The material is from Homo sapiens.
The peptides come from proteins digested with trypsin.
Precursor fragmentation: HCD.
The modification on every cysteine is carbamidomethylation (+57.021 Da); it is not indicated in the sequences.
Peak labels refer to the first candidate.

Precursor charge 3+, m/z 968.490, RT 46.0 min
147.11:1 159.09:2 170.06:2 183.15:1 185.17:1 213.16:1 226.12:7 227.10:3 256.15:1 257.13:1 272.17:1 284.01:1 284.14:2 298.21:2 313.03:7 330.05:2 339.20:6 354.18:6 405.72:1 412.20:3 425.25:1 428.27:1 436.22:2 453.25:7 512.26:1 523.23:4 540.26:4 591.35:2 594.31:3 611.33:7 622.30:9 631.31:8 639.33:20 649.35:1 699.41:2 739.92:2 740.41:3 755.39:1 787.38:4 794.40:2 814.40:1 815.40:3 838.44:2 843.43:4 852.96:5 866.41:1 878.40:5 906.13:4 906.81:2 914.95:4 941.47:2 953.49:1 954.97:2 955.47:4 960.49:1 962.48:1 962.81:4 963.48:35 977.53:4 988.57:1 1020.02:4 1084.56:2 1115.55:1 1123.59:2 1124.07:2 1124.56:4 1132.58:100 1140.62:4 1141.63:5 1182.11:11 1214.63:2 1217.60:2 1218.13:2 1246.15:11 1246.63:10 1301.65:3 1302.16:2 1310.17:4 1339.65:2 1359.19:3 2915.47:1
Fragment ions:
| m/z | ion |
|---|---|
| 272.17 | y2 |
| 428.27 | y3 |
| 1217.60 | y10 |
| 787.38 | y14^2+ |
| 866.41 | y16^2+ |
| 914.95 | y17^2+ |
| 963.48 | y18^2+ |
| 1020.02 | y19^2+ |
| 1132.58 | y21^2+ |
| 1182.11 | y22^2+ |
| 1246.15 | y24^2+ |
| 1310.17 | y25^2+ |
| 906.13 | y26^3+ |
| 284.14 | b2 |
| 412.20 | b3 |
| 540.26 | b5 |
| 639.33 | b6 |
| 977.53 | b9 |
| 838.44 | y7-H2O |
| 814.40 | y15-NH3^2+ |
| 954.97 | y18-NH3^2+ |
| 1124.07 | y21-NH3^2+ |
| 1301.65 | y25-NH3^2+ |
| 523.23 | b5-NH3 |
| 622.30 | b6-NH3 |
| 960.49 | b9-NH3 |
| 256.15 | a2 |
| 611.33 | a6 |
| 962.48 | parent-NH3^3+ |
| 226.12 | internal PQ |
| 227.10 | internal PE |
| 257.13 | internal QGA |
| 339.20 | internal PQL |
| 354.18 | internal PQGA |
| 453.25 | internal PQGAV |
| 159.09 | immonium W |
| 955.47 | y18-NH3^2+ isotope |
| 962.81 | parent-NH3^3+ isotope |
| 1124.56 | y21-NH3^2+ isotope |
Hits:
- WPQGAVPQLPPSAPATSEMTTTPERPR selected as M+1 (fairly confident, 90%)
Modifications: none; Chemical formula: C127H200N36O40S; Monoisotopic mass: 2901.4443 Da; Matched intensity: 73%; Bonds covered: 13 of 26; Species: Homo sapiens; Precursor neutral mass: 2902.448 Da (M+1 peak); Order taken from the database: G4-A5, P7-Q8, S12-A13, P14-S17, E18-E24, P26-R27